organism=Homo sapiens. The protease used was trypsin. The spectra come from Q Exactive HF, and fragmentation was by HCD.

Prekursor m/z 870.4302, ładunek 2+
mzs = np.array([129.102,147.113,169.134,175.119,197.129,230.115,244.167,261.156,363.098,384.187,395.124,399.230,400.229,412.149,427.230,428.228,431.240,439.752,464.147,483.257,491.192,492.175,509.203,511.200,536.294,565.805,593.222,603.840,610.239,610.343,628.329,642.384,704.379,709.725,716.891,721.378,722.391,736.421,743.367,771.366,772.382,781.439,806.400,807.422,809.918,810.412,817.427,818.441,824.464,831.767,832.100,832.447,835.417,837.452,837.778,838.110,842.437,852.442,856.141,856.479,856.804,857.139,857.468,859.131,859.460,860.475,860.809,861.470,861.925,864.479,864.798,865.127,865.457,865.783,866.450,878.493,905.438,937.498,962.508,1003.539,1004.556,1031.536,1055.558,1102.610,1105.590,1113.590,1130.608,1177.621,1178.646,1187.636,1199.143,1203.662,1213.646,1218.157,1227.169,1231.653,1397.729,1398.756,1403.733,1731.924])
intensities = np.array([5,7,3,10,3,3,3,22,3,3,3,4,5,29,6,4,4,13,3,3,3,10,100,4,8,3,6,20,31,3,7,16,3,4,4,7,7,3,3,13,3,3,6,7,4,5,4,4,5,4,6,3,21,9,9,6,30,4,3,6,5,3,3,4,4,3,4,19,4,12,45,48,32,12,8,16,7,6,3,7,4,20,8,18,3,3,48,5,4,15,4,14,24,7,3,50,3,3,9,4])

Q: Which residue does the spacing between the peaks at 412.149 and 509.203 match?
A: The gap equals 97.054 and corresponds to proline (P), which has a residue mass of 97.053.

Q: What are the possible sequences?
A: RELHGQNPVVTPC[Trioxidation]NK, 90%

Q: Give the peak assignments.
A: 509.203 y4, 1231.653 b11, 1130.608 b10, 412.149 y3, 1213.646 b11-H2O, 261.156 y2, 835.417 b7, 1031.536 b9, 1102.610 a10, 1203.662 a11, 492.175 y4-NH3, 536.294 b4, 147.113 y1, 905.438 y8, 807.422 a7, 1003.539 a9, 721.378 b6, 593.222 y5-NH3, 129.102 y1-H2O, 399.230 b3, 861.925 parent-NH3 2+, 395.124 y3-NH3, 1113.590 b10-NH3, 464.147 int. TPC[Trioxidation]N, 363.098 int. PC[Trioxidation]N, 565.805 b10 2+, 491.192 y4-H2O